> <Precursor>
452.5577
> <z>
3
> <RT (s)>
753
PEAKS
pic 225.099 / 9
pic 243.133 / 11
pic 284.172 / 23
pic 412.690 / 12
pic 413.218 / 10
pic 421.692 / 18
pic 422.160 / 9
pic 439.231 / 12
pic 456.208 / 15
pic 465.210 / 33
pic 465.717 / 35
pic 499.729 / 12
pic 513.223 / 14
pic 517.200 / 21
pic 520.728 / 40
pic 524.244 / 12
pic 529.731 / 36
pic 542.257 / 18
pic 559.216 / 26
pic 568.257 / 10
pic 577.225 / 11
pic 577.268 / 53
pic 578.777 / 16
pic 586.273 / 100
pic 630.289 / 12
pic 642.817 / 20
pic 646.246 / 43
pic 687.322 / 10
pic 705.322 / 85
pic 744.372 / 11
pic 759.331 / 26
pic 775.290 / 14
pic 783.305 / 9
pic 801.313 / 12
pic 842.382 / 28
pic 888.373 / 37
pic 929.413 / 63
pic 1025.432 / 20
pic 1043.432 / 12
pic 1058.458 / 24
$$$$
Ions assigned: 284.172 (y2+) | 413.218 (y3+) | 542.257 (y4+) | 705.322 (y5+) | 842.382 (y6+) | 421.692 (y6++) | 929.413 (y7+) | 465.210 (y7++) | 1058.458 (y8+) | 529.731 (y8++) | 586.273 (y9++) | 642.817 (y10++) | 524.244 (y4-H2O+) | 412.690 (y6-H2O++) | 456.208 (y7-H2O++) | 520.728 (y8-H2O++) | 577.268 (y9-H2O++) | 225.099 (SH internal) | 243.133 (LE internal) | 422.160 (YEE internal) | 559.216 (HYEE internal)
Best candidate: ALLESHYEEHK
ID confidence: 0.65
Alternatives: AILESHYEEHK (0.30)
These differ only by I and L, which have the same mass.

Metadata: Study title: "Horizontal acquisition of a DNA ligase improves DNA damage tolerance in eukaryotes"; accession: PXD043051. organism=Adineta vaga. Proteolytic enzyme: trypsin. Mass spectrometer used: timsTOF Pro.